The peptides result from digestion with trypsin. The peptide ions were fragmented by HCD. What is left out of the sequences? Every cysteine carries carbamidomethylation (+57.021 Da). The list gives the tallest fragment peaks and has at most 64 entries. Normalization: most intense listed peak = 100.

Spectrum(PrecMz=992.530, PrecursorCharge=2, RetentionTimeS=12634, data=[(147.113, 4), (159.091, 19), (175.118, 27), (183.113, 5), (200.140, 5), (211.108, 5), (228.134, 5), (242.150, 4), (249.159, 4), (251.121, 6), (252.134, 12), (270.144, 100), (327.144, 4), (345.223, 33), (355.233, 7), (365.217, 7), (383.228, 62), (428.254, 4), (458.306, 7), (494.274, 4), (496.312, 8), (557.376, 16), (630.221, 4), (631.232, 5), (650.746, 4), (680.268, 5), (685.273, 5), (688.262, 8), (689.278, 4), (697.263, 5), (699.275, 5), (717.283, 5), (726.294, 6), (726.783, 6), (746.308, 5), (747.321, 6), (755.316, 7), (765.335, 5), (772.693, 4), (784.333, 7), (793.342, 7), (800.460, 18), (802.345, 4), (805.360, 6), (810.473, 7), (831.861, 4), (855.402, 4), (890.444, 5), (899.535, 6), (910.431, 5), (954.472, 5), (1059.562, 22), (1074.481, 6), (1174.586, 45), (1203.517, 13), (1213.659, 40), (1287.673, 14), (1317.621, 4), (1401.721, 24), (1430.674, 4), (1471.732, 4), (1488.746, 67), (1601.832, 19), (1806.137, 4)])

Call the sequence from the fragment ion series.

The neutral mass is 1983.045 Da for the 2+ precursor at m/z 992.530.

Stepping through the y ions from the C-terminus, beginning from water plus a proton (19.018):
y1 175.118: +156.100 = R
y3 345.223: +170.105 = perhaps A + V, or G + L/I (order unknown)
y4 458.306: +113.083 = L/I
y5 557.376: +99.070 = V
y7 800.460: +243.084 = perhaps D + Q, or E + N, or G + W (order unknown)
y8 899.535: +99.075 = V
y9 1059.562: +160.027 = C(+57.02)
y10 1174.586: +115.024 = D
y11 1287.673: +113.087 = L/I
y12 1401.721: +114.048 = N
y13 1488.746: +87.025 = S
y14 1601.832: +113.086 = L/I
From the last y ion to the intact peptide (MH+): 382.22 = an unread stretch

The b series is read from the N-terminus and starts from a proton (1.007):
b 270.144: +269.137 = an unread stretch
b 383.228: +113.084 = L/I
b 496.312: +113.084 = L/I
b 810.473: +314.161 = perhaps K + W (order unknown)

Sequence with mass gaps: <gap 269.137>LLSNLDCV<gap 243.084>VL<gap 170.105>R. L = Leu or Ile.

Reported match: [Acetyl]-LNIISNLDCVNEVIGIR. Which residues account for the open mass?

269.137: [Acetyl]-LN, 269.138 by calculation
243.084: NE, 243.086 by calculation
170.105: GI, 170.106 by calculation
Total: 1983.046 Da calculated, 1983.045 Da from the precursor.

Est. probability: 0.99
Annotation: 175.118 = y1, 200.140 = int(NI-CO), 228.134 = int(NI), 242.150 = a2, 252.134 = b2-H2O, 270.144 = b2, 345.223 = y3, 355.233 = a3, 365.217 = b3-H2O, 383.228 = b3, 458.306 = y4, 496.312 = b4, 557.376 = y5, 800.460 = y7, 810.473 = b7, 899.535 = y8, 1059.562 = y9, 1174.586 = y10, 1287.673 = y11, 1401.721 = y12, 1471.732 = y13-NH3, 1488.746 = y13, 1601.832 = y14